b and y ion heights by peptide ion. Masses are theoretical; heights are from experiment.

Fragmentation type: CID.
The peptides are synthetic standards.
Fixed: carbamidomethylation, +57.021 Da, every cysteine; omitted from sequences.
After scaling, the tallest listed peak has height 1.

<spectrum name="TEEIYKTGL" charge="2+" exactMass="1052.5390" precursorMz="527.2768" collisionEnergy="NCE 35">
<MZ>189.123 231.098 290.171 360.140 412.232 418.266 461.729 473.224 476.753 581.329 636.288 694.413 764.383 823.456 865.430 922.452</MZ>
<RelativeIntensity>0.030 0.480 0.080 0.320 0.040 0.200 0.320 0.370 0.020 0.730 0.120 0.350 0.070 1.000 0.060 0.060</RelativeIntensity>
<annotation>"y2" "b2" "y3" "b3" "y7++" "y4" "b8++" "b4" "y8++" "y5" "b5" "y6" "b6" "y7" "b7" "b8"</annotation>
</spectrum>

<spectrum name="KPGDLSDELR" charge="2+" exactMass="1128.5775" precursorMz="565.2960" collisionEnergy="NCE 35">
<MZ>175.119 226.155 288.203 398.203 417.246 452.722 501.249 511.287 532.273 598.320 619.305 713.346 732.389 842.389 847.416 904.437 955.473 1001.490</MZ>
<RelativeIntensity>0.048 0.127 0.206 0.159 0.492 0.016 1.000 0.048 0.079 0.016 0.254 0.349 0.476 0.175 0.190 0.571 0.095 0.873</RelativeIntensity>
<annotation>"y1" "b2" "y2" "b4" "y3" "y8++" "y9++" "b5" "y4" "b6" "y5" "b7" "y6" "b8" "y7" "y8" "b9" "y9"</annotation>
</spectrum>

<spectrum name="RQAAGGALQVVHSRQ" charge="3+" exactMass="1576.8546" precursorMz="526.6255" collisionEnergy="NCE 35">
<MZ>242.635 264.138 285.167 303.178 306.664 313.672 356.204 363.206 390.210 427.241 476.770 484.263 519.296 541.284 547.807 576.318 594.833 612.321 626.337 638.349 647.355 711.384 716.400 725.405 853.464 952.532 1051.601</MZ>
<RelativeIntensity>0.040 0.120 0.020 0.040 0.070 0.090 0.020 0.290 0.250 0.270 0.310 0.300 0.020 0.040 0.010 0.020 0.120 0.540 0.500 0.060 0.040 0.040 1.000 0.510 0.350 0.120 0.080</RelativeIntensity>
<annotation>"b5++" "y4++" "b2" "y2" "b7++" "y5++" "b3" "y6++" "y3" "b4" "b10++" "b5" "y9++" "b6" "y10++" "y11++" "b12++" "b7" "y5" "b13++" "y13++" "y14++" "b14++" "y6" "y7" "b10" "b11"</annotation>
</spectrum>

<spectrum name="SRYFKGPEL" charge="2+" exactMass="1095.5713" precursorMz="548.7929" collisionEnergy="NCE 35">
<MZ>244.140 261.145 358.197 370.198 407.204 415.219 418.724 427.226 483.246 505.277 543.314 554.272 682.367 690.382 739.389 836.441 853.445 965.484</MZ>
<RelativeIntensity>0.090 0.020 0.170 0.010 0.100 0.310 0.110 0.020 0.660 0.050 0.080 0.260 1.000 0.050 0.260 0.020 0.150 0.020</RelativeIntensity>
<annotation>"b2" "y2" "y3" "b6++" "b3" "y4" "b7++" "y7++" "b8++" "y8++" "y5" "b4" "b5" "y6" "b6" "b7" "y7" "b8"</annotation>
</spectrum>